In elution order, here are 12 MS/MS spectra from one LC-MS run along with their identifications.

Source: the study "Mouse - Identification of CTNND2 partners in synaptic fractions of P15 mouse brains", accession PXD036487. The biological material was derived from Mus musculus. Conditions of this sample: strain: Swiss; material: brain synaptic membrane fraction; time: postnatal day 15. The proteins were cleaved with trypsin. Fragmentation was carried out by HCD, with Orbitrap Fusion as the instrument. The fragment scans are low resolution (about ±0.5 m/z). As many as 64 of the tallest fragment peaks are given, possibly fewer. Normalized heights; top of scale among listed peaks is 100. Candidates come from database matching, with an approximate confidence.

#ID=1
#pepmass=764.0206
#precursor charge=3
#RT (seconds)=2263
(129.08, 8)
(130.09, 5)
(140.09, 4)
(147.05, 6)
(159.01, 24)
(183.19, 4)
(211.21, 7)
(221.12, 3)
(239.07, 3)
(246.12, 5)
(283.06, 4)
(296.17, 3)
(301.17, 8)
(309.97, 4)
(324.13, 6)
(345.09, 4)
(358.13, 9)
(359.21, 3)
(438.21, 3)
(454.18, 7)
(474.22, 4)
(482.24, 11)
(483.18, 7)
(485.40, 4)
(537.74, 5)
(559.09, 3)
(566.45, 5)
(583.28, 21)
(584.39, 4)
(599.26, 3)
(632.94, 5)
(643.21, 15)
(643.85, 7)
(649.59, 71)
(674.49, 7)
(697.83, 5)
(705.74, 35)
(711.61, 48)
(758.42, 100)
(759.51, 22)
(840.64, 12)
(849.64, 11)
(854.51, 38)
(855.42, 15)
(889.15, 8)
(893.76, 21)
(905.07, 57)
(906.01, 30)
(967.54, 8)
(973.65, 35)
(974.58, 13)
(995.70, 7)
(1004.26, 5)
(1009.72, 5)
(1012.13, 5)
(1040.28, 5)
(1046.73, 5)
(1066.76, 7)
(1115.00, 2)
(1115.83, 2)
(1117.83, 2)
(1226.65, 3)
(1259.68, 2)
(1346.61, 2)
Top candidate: SAWHTMMVSQGRDGYPGAGPGK (confidence 99%)
Monoisotopic mass: 2289.0419 Da; Backbone bonds with an ion: 10 of 21; Precursor neutral mass: 2289.040 Da; Order not fixed by the main ion series: S1-A2, T5-V8, R12-A18, P20-G21
What each peak is: 129.08: y1-18, 147.05: y1, 301.17: y3, 345.09: b3, 358.13: y4, 454.18: a4, 482.24: b4, 537.74: y11(2+), 566.45: y12(2+), 583.28: y7 or b5, 649.59: y19(3+), 711.61: y20(3+), 854.51: y17(2+) or b15(2+), 893.76: b16-18(2+), 905.07: y18(2+), 973.65: y19(2+), 1259.68: y13, 1346.61: y14

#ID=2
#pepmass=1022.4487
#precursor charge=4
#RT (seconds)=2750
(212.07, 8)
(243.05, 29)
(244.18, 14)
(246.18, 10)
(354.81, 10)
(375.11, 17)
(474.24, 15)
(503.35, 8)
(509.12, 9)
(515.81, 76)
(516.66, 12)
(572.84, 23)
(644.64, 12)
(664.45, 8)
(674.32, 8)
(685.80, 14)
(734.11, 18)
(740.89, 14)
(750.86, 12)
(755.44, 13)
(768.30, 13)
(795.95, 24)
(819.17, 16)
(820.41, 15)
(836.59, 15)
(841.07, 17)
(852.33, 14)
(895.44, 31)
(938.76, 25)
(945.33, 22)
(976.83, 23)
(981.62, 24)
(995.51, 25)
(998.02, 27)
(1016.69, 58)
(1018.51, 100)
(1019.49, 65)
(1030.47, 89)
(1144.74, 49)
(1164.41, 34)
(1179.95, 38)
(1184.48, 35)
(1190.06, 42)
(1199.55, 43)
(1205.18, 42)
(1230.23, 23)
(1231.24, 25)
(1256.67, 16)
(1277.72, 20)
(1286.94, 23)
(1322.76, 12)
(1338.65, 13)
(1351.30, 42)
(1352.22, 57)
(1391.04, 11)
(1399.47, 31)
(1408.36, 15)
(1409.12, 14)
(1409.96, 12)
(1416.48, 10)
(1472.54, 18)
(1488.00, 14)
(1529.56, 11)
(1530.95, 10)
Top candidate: NQATSASSEKDNDDDQSDKGTYTIELENPNSEEVEAR (confidence 90%)
Monoisotopic mass: 4085.7694 Da; Backbone bonds with an ion: 11 of 36; Precursor neutral mass: 4085.766 Da; Order not fixed by the main ion series: N1-Q2, A3-Y22, L26-E27, P29-N30, S31-E33, A36-R37
What each peak is: 243.05: b2, 246.18: y2, 375.11: y3, 474.24: y4, 515.81: y9(2+), 572.84: y10(2+), 819.17: y7, 1030.47: y9, 1144.74: y10, 1179.95: b22(2+), 1205.18: b33(3+), 1230.23: b23(2+), 1277.72: b24-18(2+), 1286.94: b24(2+), 1351.30: b25(2+), 1472.54: b27(2+), 1529.56: b28(2+)

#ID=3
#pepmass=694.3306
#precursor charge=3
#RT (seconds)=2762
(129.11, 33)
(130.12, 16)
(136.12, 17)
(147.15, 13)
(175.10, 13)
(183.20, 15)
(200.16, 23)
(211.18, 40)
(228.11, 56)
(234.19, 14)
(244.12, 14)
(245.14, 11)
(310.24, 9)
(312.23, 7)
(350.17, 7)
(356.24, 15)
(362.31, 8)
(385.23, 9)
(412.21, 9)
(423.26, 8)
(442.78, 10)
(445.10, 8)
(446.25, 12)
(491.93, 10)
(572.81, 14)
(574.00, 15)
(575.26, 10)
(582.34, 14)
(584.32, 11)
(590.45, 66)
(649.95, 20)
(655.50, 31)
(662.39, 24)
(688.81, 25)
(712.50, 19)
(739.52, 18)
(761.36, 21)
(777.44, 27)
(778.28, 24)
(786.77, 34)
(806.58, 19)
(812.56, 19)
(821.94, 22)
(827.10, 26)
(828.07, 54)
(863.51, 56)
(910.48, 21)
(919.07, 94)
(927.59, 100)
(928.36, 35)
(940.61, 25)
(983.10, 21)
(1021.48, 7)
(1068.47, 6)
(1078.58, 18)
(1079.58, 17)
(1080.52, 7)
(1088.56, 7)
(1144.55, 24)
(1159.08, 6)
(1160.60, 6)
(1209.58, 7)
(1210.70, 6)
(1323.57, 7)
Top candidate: VQQATTENMGLMDNWKSK (confidence 99%)
Monoisotopic mass: 2079.9718 Da; Backbone bonds with an ion: 10 of 17; Precursor neutral mass: 2079.970 Da; Order not fixed by the main ion series: V1-Q2, T5-E7, L11-W15
What each peak is: 129.11: y1-18, 147.15: y1, 200.16: a2, 211.18: b2-17, 228.11: b2, 234.19: y2, 356.24: b3, 362.31: y3, 662.39: y5 or y11(2+), 777.44: y6 or y13(2+), 828.07: y14(2+), 863.51: y15(2+), 927.59: y16(2+), 1021.48: y8, 1078.58: y9, 1209.58: y10, 1210.70: y10 isotope, 1323.57: y11

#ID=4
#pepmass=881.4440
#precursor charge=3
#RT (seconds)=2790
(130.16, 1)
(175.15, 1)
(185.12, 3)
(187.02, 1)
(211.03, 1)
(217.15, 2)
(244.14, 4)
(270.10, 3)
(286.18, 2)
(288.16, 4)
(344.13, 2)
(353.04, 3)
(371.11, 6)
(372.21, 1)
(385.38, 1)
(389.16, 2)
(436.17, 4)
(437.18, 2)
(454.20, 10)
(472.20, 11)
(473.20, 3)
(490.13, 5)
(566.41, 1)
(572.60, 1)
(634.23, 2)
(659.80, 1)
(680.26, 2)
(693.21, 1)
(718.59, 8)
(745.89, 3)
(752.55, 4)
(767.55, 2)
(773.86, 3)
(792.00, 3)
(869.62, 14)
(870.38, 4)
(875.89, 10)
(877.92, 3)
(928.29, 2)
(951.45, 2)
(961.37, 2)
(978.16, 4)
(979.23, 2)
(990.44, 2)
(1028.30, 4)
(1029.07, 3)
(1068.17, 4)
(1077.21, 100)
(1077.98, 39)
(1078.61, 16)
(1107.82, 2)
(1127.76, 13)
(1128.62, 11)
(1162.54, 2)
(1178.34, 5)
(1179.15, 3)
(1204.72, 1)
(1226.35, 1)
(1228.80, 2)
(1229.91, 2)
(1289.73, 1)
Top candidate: ADTTTPTTSAITASRSESPPPLSEPK (confidence 90%)
Monoisotopic mass: 2641.3083 Da; Backbone bonds with an ion: 6 of 25; Precursor neutral mass: 2641.310 Da; Order not fixed by the main ion series: A1-T3, P6-I11, T12-E17, S18-E24, P25-K26
What each peak is: 244.14: y2, 270.10: b3-18, 288.16: b3, 371.11: b4-18, 372.21: b4-18 isotope, 472.20: b5-18, 473.20: b5-18 isotope, 490.13: b5, 718.59: y21(3+), 792.00: y15(2+), 951.45: y9, 1068.17: y21-18(2+), 1077.21: y21(2+), 1127.76: y22(2+), 1178.34: y23(2+)

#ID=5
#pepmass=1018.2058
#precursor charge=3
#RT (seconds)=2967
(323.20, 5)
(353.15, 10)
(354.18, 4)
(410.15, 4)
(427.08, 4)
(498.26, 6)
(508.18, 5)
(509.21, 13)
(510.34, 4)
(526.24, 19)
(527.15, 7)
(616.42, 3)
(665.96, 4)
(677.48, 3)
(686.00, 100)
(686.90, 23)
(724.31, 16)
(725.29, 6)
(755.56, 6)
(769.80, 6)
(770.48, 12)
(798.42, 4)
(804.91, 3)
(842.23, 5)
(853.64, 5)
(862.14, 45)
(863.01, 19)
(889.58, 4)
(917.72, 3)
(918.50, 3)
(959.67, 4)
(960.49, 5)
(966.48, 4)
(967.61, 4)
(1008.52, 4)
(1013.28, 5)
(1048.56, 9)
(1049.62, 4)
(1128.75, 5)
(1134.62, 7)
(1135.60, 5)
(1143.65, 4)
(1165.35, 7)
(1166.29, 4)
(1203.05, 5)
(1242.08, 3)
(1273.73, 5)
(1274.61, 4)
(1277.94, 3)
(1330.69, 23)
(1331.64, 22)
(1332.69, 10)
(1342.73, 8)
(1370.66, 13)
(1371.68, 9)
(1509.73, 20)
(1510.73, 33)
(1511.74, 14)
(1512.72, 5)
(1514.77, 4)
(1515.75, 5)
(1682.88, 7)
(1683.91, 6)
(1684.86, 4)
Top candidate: ANSVQAARPAPAPVPSPAPPQPVQPGPPGGSR (confidence 90%)
Monoisotopic mass: 3051.6002 Da; Backbone bonds with an ion: 10 of 31; Precursor neutral mass: 3051.596 Da; Order not fixed by the main ion series: A1-R8, P9-A10, P11-A12, P15-S16, P17-A18, P20-Q21, P22-Q24, P25-R32
What each peak is: 616.42: b13(2+), 665.96: b14(2+), 686.00: y14(2+), 724.31: y8, 725.29: y8 isotope, 769.80: y16(2+), 798.42: b8, 862.14: y18(2+), 966.48: b10, 1048.56: y11, 1049.62: y11 isotope, 1134.62: b12, 1135.60: b12 isotope, 1165.35: b24(2+), 1273.73: y13, 1274.61: y13 isotope, 1330.69: b14, 1331.64: b14 isotope, 1370.66: y14, 1371.68: y14 isotope, 1514.77: b16, 1515.75: b16 isotope, 1682.88: b18, 1683.91: b18 isotope

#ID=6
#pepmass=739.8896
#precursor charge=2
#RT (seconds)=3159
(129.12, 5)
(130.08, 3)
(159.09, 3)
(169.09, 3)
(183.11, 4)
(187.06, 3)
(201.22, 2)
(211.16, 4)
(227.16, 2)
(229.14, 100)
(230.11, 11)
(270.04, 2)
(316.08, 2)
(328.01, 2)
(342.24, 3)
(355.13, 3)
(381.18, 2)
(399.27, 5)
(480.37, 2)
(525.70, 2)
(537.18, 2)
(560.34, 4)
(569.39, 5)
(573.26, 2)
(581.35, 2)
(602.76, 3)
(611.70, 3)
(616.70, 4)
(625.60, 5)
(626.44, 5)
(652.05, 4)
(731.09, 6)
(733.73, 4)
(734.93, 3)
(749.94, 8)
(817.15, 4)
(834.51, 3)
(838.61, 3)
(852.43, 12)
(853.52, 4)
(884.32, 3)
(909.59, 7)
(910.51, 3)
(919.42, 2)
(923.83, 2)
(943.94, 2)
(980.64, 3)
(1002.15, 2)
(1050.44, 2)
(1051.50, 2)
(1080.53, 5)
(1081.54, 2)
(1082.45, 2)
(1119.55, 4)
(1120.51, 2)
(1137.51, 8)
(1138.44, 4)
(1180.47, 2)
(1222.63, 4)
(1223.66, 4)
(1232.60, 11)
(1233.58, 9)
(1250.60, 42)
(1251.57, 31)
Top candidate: AGGRGVAPEDPPSIR (confidence 90%)
Monoisotopic mass: 1477.7637 Da; Backbone bonds with an ion: 3 of 14; Precursor neutral mass: 1477.765 Da; Order not fixed by the main ion series: A1-G2, G3-R4, V6-R15
What each peak is: 129.12: b2, 342.24: b4, 381.18: b5-18, 399.27: b5, 480.37: b6-18, 731.09: parent-18(2+), 1080.53: y10, 1081.54: y10 isotope, 1119.55: y11-18, 1120.51: y11-18 isotope, 1137.51: y11, 1138.44: y11 isotope

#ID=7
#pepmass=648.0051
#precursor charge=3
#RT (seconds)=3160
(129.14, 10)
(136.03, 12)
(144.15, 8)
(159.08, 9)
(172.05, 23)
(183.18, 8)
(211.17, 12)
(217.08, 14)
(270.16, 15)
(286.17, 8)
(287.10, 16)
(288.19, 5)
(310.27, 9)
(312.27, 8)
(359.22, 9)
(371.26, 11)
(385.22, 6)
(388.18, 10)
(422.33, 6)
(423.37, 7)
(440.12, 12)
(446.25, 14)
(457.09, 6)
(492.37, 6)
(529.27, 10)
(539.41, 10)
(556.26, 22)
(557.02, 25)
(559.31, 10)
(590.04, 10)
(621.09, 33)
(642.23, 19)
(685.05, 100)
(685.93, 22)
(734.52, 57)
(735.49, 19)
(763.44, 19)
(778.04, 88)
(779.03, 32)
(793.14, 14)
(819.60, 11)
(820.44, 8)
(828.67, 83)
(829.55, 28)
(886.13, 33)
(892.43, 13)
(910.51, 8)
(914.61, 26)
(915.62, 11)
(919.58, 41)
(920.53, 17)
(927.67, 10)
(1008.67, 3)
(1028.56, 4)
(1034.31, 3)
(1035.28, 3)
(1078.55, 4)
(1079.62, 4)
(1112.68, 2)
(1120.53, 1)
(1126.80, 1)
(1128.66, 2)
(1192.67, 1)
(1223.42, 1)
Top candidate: NGDTSVQEPLLNLERTR (confidence 99%)
Monoisotopic mass: 1940.9916 Da; Backbone bonds with an ion: 7 of 16; Precursor neutral mass: 1940.993 Da; Order not fixed by the main ion series: E8-R17
What each peak is: 172.05: b2, 270.16: b3-17, 287.10: b3, 371.26: y9(3+) or b4-17, 388.18: b4, 556.26: b6-18 or y9(2+), 621.09: y10(2+), 642.23: parent-18(3+), 685.05: y11(2+), 734.52: y12(2+), 778.04: y13(2+), 819.60: y14-18(2+), 828.67: y14(2+), 886.13: y15(2+), 910.51: b9-18, 914.61: y16(2+)

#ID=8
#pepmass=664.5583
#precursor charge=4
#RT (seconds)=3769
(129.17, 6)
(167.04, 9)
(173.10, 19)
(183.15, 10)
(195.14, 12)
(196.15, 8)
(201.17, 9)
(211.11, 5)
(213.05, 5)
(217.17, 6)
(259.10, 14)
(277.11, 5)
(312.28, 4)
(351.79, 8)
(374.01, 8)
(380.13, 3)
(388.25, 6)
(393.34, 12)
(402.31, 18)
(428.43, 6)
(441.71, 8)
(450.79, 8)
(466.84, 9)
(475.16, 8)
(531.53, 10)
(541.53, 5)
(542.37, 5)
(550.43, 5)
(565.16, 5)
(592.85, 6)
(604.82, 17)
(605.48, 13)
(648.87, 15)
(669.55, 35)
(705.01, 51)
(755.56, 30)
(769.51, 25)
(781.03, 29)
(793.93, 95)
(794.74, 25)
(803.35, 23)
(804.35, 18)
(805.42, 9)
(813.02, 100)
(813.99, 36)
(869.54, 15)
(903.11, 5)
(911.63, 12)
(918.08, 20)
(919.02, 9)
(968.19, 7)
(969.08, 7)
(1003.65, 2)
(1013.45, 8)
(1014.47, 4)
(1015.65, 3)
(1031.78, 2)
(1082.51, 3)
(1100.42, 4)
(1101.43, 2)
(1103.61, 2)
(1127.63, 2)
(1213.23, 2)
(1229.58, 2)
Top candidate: EM[Oxidation]DTARTPLSEAEFEEIMNRNR (confidence 99%)
Monoisotopic mass: 2654.2065 Da; Backbone bonds with an ion: 10 of 21; Precursor neutral mass: 2654.204 Da; Order not fixed by the main ion series: E1-M2, T4-P8, E16-R22
What each peak is: 259.10: b2-18, 277.11: b2, 374.01: b3-18, 402.31: y6(2+) or b7-18(2+), 466.84: y7(2+), 475.16: b4-18, 531.53: y8(2+), 604.82: y9(2+), 669.55: y10(2+), 705.01: y11(2+), 755.56: y19(3+), 769.51: y12(2+), 793.93: y20(3+), 803.35: y6 or b7-18, 813.02: y13(2+), 869.54: y14(2+), 918.08: y15(2+) or b16-18(2+), 1013.45: b9-18, 1100.42: b10-18, 1229.58: b11-18

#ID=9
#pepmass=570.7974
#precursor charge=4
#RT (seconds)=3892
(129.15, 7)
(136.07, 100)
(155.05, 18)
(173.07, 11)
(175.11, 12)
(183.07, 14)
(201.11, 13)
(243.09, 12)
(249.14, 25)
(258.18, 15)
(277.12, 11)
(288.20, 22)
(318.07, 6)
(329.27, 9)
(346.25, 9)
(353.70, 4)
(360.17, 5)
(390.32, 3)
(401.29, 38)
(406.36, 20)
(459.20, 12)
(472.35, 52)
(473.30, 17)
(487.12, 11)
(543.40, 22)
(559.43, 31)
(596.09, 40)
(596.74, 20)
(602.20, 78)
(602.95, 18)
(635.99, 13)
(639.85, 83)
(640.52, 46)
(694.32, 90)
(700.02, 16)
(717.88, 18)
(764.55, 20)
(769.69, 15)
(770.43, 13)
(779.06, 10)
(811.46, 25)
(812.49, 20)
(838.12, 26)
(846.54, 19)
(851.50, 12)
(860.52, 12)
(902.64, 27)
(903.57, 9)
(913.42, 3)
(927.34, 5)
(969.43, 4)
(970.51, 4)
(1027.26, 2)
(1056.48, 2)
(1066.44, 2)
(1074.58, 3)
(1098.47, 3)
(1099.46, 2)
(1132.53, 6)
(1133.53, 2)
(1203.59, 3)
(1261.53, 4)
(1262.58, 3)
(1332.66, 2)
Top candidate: EAYLEFEKSRYGTYAALLR (confidence 99%)
Monoisotopic mass: 2279.1586 Da; Backbone bonds with an ion: 13 of 18; Precursor neutral mass: 2279.160 Da; Order not fixed by the main ion series: E7-K8, S9-T13
What each peak is: 136.07: Y immonium, 173.07: a2, 175.11: y1, 183.07: b2-18, 201.11: b2, 288.20: y2, 346.25: b3-18, 353.70: y6(2+), 401.29: y3, 459.20: b4-18, 472.35: y4, 473.30: y4 isotope, 543.40: y5, 559.43: y14(3+), 602.20: y15(3+), 635.99: y11(2+), 639.85: y16(3+), 694.32: y17(3+), 700.02: y12(2+) or b11-18(2+), 717.88: y18(3+), 764.55: y13(2+), 779.06: b13-18(2+), 838.12: y14(2+), 846.54: y8-18, 860.52: b14-18(2+), 902.64: y15(2+)

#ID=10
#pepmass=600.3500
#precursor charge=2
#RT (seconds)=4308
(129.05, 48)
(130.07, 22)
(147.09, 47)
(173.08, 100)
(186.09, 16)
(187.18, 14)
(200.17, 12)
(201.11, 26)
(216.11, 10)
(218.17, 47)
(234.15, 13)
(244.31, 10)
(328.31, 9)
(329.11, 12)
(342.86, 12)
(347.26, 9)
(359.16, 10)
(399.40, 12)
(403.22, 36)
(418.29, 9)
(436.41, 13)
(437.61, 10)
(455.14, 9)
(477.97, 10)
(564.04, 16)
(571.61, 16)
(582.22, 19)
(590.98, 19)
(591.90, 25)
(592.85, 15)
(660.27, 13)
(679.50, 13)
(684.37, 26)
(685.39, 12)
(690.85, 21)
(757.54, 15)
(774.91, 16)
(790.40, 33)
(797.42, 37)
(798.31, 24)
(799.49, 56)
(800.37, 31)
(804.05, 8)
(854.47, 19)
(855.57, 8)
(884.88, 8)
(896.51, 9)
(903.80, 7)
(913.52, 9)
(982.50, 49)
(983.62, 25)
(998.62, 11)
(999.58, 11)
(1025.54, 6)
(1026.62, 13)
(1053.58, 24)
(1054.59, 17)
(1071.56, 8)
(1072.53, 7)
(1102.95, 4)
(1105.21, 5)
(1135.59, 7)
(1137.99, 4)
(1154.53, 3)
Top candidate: [Acetyl]-MLRQILGQAK (confidence 99%)
Monoisotopic mass: 1198.6856 Da; Backbone bonds with an ion: 8 of 9; Precursor neutral mass: 1198.685 Da; Order not fixed by the main ion series: Q4-I5
What each peak is: 129.05: y1-18, 147.09: y1, 200.17: y2-18, 201.11: y2-17, 218.17: y2, 342.86: b5(2+), 399.40: b6(2+), 403.22: y4, 684.37: b5, 685.39: b5 isotope, 757.54: y7, 797.42: b6, 798.31: b6 isotope, 854.47: b7, 855.57: b7 isotope, 896.51: y8-17, 913.52: y8, 982.50: b8, 983.62: b8 isotope, 1025.54: a9, 1026.62: y9, 1053.58: b9, 1054.59: b9 isotope

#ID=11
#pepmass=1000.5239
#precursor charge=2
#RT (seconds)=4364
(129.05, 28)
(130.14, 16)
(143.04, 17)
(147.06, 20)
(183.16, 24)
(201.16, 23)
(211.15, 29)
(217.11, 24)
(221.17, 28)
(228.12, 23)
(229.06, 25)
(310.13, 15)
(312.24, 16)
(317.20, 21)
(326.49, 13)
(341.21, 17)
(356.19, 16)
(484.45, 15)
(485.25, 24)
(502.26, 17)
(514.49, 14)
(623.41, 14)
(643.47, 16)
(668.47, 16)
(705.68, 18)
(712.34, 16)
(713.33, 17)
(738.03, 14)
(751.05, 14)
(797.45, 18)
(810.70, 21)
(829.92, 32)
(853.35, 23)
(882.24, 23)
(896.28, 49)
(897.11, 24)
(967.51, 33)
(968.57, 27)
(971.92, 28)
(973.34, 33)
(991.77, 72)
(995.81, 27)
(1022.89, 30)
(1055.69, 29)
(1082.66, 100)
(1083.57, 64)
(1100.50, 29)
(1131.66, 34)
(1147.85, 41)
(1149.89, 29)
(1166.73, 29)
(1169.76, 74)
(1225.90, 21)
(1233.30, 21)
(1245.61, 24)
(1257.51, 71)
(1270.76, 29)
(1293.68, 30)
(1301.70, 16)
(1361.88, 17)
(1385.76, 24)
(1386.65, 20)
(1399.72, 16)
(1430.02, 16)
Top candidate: QLMELDTSPSPSAQVVGLK (confidence 90%)
Monoisotopic mass: 1999.0296 Da; Backbone bonds with an ion: 8 of 18; Precursor neutral mass: 1999.033 Da; Order not fixed by the main ion series: Q1-E4, P9-A13, Q14-V16, G17-L18
What each peak is: 129.05: y1-18, 147.06: y1, 317.20: y3, 356.19: b3-17, 484.45: b4-18 or y10-18(2+), 485.25: b4-17, 502.26: b4, 643.47: y6, 712.34: b6-18, 713.33: b6-17, 991.77: parent-18(2+), 1082.66: y11, 1083.57: y11 isotope, 1169.76: y12, 1270.76: y13, 1385.76: y14, 1386.65: y14 isotope

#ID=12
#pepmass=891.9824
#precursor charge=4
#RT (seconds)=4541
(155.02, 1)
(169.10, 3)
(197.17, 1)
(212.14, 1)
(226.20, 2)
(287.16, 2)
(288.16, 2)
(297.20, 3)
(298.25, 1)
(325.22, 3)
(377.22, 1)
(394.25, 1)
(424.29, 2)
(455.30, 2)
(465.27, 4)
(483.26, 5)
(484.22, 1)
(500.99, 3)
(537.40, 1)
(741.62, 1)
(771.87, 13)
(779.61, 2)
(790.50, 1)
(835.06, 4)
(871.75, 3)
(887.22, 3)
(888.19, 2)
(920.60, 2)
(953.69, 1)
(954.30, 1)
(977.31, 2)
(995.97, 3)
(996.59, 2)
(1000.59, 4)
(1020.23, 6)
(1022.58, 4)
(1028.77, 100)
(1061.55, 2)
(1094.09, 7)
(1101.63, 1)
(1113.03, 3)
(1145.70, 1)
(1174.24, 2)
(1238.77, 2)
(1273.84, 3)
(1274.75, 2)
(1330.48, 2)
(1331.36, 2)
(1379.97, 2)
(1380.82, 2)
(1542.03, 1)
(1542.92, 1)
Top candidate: ASAGPVPGAVVIAEGLHPSLPSPTGNSTPLGTSKEIR (confidence 90%)
Monoisotopic mass: 3563.8948 Da; Backbone bonds with an ion: 8 of 36; Precursor neutral mass: 3563.900 Da; Order not fixed by the main ion series: A1-G4, P7-V11, A13-H17, P18-L20, P21-T28, P29-R37
What each peak is: 287.16: b4, 455.30: a6, 465.27: b6-18, 483.26: b6, 484.22: b6 isotope, 500.99: y9(2+), 871.75: y17(2+), 887.22: y26(3+), 1000.59: y9, 1020.23: y20(2+), 1061.55: y32(3+), 1273.84: y25(2+), 1330.48: y26(2+)